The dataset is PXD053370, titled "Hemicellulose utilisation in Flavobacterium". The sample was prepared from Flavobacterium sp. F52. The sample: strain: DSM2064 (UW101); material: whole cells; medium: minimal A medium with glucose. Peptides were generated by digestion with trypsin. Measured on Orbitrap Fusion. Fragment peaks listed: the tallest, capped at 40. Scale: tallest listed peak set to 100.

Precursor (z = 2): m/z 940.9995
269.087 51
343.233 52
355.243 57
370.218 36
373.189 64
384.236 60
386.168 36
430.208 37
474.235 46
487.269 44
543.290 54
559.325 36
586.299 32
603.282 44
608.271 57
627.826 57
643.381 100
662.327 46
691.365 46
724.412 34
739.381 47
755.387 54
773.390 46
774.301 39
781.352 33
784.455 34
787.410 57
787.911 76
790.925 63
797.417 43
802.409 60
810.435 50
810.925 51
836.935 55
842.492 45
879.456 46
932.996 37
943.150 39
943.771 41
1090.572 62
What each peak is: 373.189 = b4 | 543.290 = b6 | 773.390 = b8-H2O | 1090.572 = y10
Best candidate: MGLALGFTPGNVNYIVSK - low
Precursor neutral mass: 1879.984 Da